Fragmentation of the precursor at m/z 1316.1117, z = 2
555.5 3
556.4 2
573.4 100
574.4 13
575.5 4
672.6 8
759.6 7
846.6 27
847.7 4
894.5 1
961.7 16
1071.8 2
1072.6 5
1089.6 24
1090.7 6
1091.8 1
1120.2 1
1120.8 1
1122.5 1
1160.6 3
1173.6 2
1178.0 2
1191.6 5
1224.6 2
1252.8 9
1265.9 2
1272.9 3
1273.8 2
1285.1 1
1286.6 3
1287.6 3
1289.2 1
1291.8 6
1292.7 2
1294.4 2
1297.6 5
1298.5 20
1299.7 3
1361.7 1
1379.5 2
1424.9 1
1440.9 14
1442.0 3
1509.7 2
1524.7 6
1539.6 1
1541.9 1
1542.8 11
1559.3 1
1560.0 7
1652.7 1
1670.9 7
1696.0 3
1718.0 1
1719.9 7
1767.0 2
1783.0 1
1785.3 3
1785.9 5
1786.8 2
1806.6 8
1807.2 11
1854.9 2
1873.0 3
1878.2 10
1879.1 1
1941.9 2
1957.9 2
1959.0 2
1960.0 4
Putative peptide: AIDC(cam)YELAGEWYAQDQSVALSNK
Probability: 0.90
Runners-up: none
PTMs: carbamidomethylation on C4
Molecular formula: C115H171N29O40S
Share of listed intensity explained: 28%
Backbone bonds with an ion: 6 of 22
Order not fixed by the main ion series: A1-A8, G9-E10, W11-Y12, Q16-K23
Peak annotations: 846.6 y_8, 961.7 y_9, 1089.6 y_10, 1160.6 y_11, 1509.7 y_13, 1696.0 y_15, 1542.8 b_13, 1670.9 b_14, 1785.9 b_15, 1071.8 y_10-18, 1072.6 y_10-17, 1524.7 b_13-18, 1090.7 y_10 iso1, 1786.8 b_15 iso1

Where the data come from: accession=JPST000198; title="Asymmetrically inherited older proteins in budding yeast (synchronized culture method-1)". Species of origin: Saccharomyces cerevisiae. Sample details: material: mother cells; treatment: alpha-factor synchronization; time: one cell cycle after G1 release; fraction: fraction 2. Proteins were proteolysed with trypsin. Acquired on LTQ Orbitrap. Fragment masses are of low resolution, good to about 0.5 m/z.